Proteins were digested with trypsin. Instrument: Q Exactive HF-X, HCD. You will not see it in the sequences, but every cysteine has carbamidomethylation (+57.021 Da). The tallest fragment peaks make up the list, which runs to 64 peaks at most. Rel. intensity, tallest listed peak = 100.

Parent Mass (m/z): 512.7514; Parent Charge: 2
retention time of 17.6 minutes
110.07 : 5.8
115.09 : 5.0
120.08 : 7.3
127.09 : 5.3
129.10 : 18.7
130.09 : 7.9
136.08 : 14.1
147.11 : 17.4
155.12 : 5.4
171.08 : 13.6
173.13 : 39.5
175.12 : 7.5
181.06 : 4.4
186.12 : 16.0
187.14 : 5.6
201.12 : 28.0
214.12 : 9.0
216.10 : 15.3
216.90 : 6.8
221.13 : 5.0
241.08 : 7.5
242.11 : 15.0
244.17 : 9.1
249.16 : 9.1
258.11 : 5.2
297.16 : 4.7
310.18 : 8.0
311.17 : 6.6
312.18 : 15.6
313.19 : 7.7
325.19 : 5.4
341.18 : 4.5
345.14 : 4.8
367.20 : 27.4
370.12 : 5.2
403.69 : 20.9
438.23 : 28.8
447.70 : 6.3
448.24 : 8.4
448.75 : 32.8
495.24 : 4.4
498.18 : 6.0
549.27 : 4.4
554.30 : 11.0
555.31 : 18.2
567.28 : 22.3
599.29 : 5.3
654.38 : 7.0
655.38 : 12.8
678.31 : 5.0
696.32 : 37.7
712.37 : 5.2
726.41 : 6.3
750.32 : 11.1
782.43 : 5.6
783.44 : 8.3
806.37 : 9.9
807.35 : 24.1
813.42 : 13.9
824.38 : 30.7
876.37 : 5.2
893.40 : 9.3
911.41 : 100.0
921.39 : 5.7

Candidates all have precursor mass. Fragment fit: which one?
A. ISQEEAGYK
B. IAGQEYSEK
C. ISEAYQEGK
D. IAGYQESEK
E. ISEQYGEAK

(A)
Tally of matched b and y ions: 9 for A, 2 for B, 4 for C, 2 for D and 7 for E.

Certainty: 0.99
Labelled peaks:
- y1-H2O, 129.10
- y1-NH3, 130.09
- imm Y, 136.08
- y1, 147.11
- a2, 173.13
- b2, 201.12
- int. SQ, 216.10
- int. QE, 258.11
- y2, 310.18
- b3-H2O, 311.17
- int. SQE, 345.14
- y3, 367.20
- y7-H2O²⁺, 403.69
- y4, 438.23
- y8-NH3²⁺, 447.70
- y5-H2O, 549.27
- y5, 567.28
- y6-H2O, 678.31
- y6, 696.32
- y7-H2O, 806.37
- y7-NH3, 807.35
- y7, 824.38
- y8-H2O, 893.40
- y8, 911.41